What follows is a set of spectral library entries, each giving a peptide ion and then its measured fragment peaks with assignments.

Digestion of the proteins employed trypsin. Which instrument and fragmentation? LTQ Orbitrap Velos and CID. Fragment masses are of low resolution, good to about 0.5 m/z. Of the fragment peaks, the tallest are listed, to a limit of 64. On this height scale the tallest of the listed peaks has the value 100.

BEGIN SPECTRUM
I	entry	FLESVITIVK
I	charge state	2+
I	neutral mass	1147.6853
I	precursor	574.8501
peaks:
1003.65, int 3 = b9+ 13C
1002.55, int 11 = b9+
1001.68, int 4 = y9+
984.63, int 4
921.53, int 15
920.54, int 60
903.53, int 4 = b8+
902.50, int 5
889.60, int 26 = y8+ 13C
888.60, int 100 = y8+
885.48, int 3 = b8-H2O+
871.53, int 3
870.60, int 5 = y8-H2O+
850.54, int 5
849.54, int 27
783.23, int 2
776.15, int 3
760.56, int 8 = y7+ 13C
759.53, int 39 = y7+
749.43, int 3
748.40, int 16
689.58, int 5 = b6+
673.49, int 2 = y6+ 13C
672.53, int 12 = y6+
671.52, int 4 = b6-H2O+
661.53, int 3
618.51, int 2
617.42, int 13
565.89, int 76 = precursor-H2O++
562.65, int 7
558.34, int 13 = b5-H2O+
557.36, int 13
556.55, int 13
555.43, int 5 = y5-H2O+
548.19, int 7
540.45, int 2
539.28, int 3
532.42, int 3
531.39, int 3
530.35, int 7
517.46, int 2
514.28, int 6
488.40, int 3
477.23, int 5 = b4+
461.35, int 4 = y4+ 13C
460.40, int 19 = y4+
459.35, int 2 = b4-H2O+
451.91, int 8
429.29, int 3
427.31, int 2
401.35, int 6
399.29, int 2
390.26, int 9 = b3+
383.32, int 3
359.29, int 4 = y3+
310.22, int 5
300.15, int 5
261.15, int 20 = b2+
260.33, int 2
246.15, int 4 = y2+
234.16, int 2
233.15, int 22 = a2+
229.18, int 11 = y2-NH3+
201.09, int 17
END SPECTRUM
ID confidence: very high, 99%

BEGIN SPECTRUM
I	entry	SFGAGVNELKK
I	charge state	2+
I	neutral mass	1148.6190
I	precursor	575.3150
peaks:
979.55, int 6
978.52, int 10
921.42, int 17
920.45, int 8
916.53, int 26 = y9+ 13C
915.54, int 63 = y9+
907.45, int 16
898.55, int 8 = y9-NH3+
858.53, int 15 = y8+
820.51, int 6
793.43, int 9
792.41, int 7
788.47, int 25 = y7+ 13C
787.47, int 51 = y7+
770.24, int 8
769.36, int 12
730.37, int 7 = y6+
726.07, int 7
719.46, int 9
673.40, int 16
652.51, int 9
632.31, int 13
631.42, int 23 = y5+
566.45, int 41
565.59, int 41
564.34, int 7
563.23, int 11
558.26, int 23
557.35, int 63
556.37, int 35
549.43, int 12
548.61, int 15
544.48, int 7
542.66, int 10
541.18, int 6
540.29, int 13
539.20, int 9
531.86, int 31 = y10++
518.34, int 12 = y4+ 13C
517.34, int 28 = y4+
507.28, int 6
502.27, int 6
501.43, int 6
489.89, int 43
486.30, int 6
482.09, int 7
480.93, int 14
474.22, int 7
461.22, int 20
460.54, int 12
458.36, int 100 = y9++
454.31, int 8
452.35, int 10
440.89, int 7
430.35, int 19
429.55, int 9
372.18, int 10
343.27, int 8
333.16, int 7
292.10, int 19 = b3+
273.07, int 6
235.10, int 9 = b2+
207.09, int 22 = a2+
175.03, int 19
END SPECTRUM
ID confidence: very high, 99%

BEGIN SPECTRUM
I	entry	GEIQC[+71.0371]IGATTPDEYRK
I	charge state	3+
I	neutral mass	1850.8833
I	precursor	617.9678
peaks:
834.52, int 15
833.73, int 51 = y14++
816.38, int 4
808.57, int 2 = y6+ 13C
807.53, int 6 = y6+
777.95, int 22
777.14, int 90 = y13++
772.53, int 1
769.13, int 10
768.32, int 14 = y13-H2O++ or y13-NH3++
716.48, int 2 = b6+ 13C
715.41, int 4 = b6+
713.94, int 19
713.11, int 74 = y12++
704.10, int 1
698.50, int 1
626.05, int 3 = y11++
610.40, int 1
609.62, int 10
608.76, int 5
607.18, int 2
606.31, int 26
603.40, int 2 = b5+ 13C
602.39, int 5 = b5+
600.57, int 5
599.44, int 3
594.48, int 1
593.19, int 2
591.71, int 1
584.34, int 1
570.43, int 5
569.52, int 38 = y10++
560.24, int 1
557.10, int 2
556.20, int 100 = y14+++
550.45, int 5
544.83, int 1
541.01, int 5 = y9++
519.50, int 1
518.55, int 12 = y13+++
514.56, int 1
512.55, int 2
505.44, int 4 = y8++
466.42, int 1
454.94, int 4 = y7++
428.31, int 3 = b4+
404.95, int 2
404.25, int 4 = y6++
300.14, int 5 = b3+
272.23, int 1
242.22, int 3
187.10, int 2
END SPECTRUM
ID confidence: very high, 99%

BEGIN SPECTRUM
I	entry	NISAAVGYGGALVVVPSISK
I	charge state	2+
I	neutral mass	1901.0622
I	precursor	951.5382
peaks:
1669.00, int 9 = b18+
1517.05, int 4 = y16+
1446.88, int 5 = y15+ 13C
1445.85, int 11 = y15+
1372.78, int 37 = b15+ 13C
1371.79, int 98 = b15+
1354.82, int 11 = b15-NH3+
1353.81, int 10 = b15-H2O+
1347.92, int 13 = y14+ 13C
1346.83, int 65 = y14+
1290.88, int 7 = y13+ 13C
1289.80, int 27 = y13+
1273.80, int 25 = b14+ 13C
1272.86, int 64 = b14+
1272.08, int 7
1255.80, int 8 = b14-NH3+
1254.73, int 8 = b14-H2O+
1174.67, int 10 = b13+ 13C
1173.61, int 39 = b13+
1156.78, int 9
1155.76, int 8 = b13-H2O+
1140.94, int 8
1140.08, int 8
1127.71, int 14 = y12+ 13C
1126.82, int 53 = y12+
1075.62, int 9 = b12+ 13C
1074.65, int 24 = b12+
1069.71, int 27 = y11+
1057.73, int 7 = b12-NH3+
1056.76, int 5
1055.74, int 5
1012.81, int 11 = y10+
941.67, int 21 = y9+
935.56, int 6
934.56, int 14
933.66, int 24
932.75, int 5
924.85, int 6
921.46, int 7
920.16, int 5
911.19, int 6
890.60, int 7 = b10+
837.78, int 5
833.42, int 12 = b9+
829.71, int 8 = y8+ 13C
828.64, int 35 = y8+
816.46, int 7 = b9-NH3+
815.51, int 5 = b9-H2O+
813.63, int 9
776.52, int 13 = b8+
759.49, int 12
758.50, int 8 = b8-H2O+
729.53, int 46 = y7+
631.48, int 7 = y6+ 13C
630.47, int 55 = y6+
596.32, int 5 = b7-NH3+
556.44, int 5 = b6+
539.33, int 7 = b6-NH3+
538.45, int 5 = b6-H2O+
532.27, int 8 = y5+ 13C
531.34, int 100 = y5+
521.31, int 4
482.53, int 6
422.33, int 6
END SPECTRUM
ID confidence: very high, 99%